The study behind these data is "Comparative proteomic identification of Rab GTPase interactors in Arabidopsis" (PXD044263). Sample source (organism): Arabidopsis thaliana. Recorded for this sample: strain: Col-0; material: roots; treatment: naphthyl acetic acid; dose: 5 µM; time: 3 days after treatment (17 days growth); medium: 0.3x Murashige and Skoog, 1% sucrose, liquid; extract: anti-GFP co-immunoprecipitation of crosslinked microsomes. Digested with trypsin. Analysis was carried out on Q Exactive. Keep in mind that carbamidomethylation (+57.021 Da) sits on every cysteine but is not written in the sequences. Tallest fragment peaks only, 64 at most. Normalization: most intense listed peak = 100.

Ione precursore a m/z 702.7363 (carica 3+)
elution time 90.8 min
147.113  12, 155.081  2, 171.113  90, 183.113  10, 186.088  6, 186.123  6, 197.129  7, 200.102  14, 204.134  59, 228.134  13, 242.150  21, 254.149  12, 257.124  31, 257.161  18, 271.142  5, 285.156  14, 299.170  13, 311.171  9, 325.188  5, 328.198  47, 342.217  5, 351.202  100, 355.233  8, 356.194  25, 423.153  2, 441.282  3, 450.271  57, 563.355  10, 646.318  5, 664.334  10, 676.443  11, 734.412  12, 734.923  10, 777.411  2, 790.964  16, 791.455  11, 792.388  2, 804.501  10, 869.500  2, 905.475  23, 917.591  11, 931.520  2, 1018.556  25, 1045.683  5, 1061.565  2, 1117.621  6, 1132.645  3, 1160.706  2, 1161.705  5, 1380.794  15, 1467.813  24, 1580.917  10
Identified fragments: 147.113 -> y1; 204.134 -> y2; 351.202 -> y3; 450.271 -> y4; 563.355 -> y5; 676.443 -> y6; 804.501 -> y7; 917.591 -> y8; 1045.683 -> y9; 1160.706 -> y10; 1380.794 -> y12; 1467.813 -> y13; 734.412 -> y13²⁺; 1580.917 -> y14; 790.964 -> y14²⁺; 171.113 -> b2; 242.150 -> b3; 299.170 -> b4; 186.123 -> y2-H2O; 869.500 -> b18-H2O²⁺; 186.088 -> internal GAG; 200.102 -> internal AGA; 228.134 -> internal VAG; 257.124 -> internal AGAG; 285.156 -> internal GAGV; 355.233 -> internal LQL; 423.153 -> internal SGYD
Rank 1: AVAGAGVLSGYDKLQLIVFGK [0.99]
Mods: none
Monoisotopic mass: 2105.1885 Da
Precursor error: -0.7 ppm
Explained intensity: 69%
Backbone bonds with an ion: 16 of 20
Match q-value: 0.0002
From protein: ADP,ATP carrier protein 1, mitochondrial (AAC1, P31167)
Residues: 354-374
Measured neutral mass: 2105.187 Da
Residues whose order the peaks leave open: A1-V2, A5-V7, G10-Y11